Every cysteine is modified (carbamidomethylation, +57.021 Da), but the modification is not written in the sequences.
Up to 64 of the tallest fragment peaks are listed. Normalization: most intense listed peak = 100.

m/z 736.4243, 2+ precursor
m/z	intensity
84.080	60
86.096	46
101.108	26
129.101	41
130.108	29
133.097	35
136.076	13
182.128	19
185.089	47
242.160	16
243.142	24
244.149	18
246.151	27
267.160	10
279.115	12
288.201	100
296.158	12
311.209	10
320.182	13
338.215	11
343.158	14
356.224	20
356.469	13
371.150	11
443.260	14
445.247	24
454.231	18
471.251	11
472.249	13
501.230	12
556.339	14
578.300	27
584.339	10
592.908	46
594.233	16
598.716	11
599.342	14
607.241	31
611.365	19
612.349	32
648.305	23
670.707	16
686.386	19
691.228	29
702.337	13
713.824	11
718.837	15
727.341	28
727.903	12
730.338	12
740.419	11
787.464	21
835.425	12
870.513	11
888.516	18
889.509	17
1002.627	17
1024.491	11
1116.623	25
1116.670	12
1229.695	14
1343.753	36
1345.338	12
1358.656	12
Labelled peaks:
mz,ion
288.20,y_2
84.08,immonium K-NH3
86.10,immonium L/I
1343.75,y_12
101.11,a_1
1116.62,y_10
243.14,b_2
787.46,y_7
356.22,b_3
454.23,b_4-NH3
888.52,y_8
556.34,a_5
343.16,int. NID
443.26,a_4
1229.70,y_11
472.25,y_4-H2O
727.90,parent-NH3++
338.22,b_3-H2O
471.25,b_4
870.51,y_8-H2O
584.34,b_5
What it could be:
- KNIDLTAIISDLR (confident, 99%)
Theoretical neutral mass: 1470.8406 Da
Intensity explained: 39%
Protein: Outer dense fiber protein 2 (ODF2, A0A3Q2H439)
Position in protein: 706-718
Neutral mass: 1470.834 Da
Order not shown by the fragments: A7-D11, L12-R13

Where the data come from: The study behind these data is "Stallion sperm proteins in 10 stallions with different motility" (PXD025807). Origin (species): Equus caballus. Recorded for this sample: material: spermatozoa; method: reversed-phase UHPLC, positive ESI, Q-TOF, auto MS/MS, label-free. Proteins were proteolysed with trypsin. The data were collected using CID fragmentation.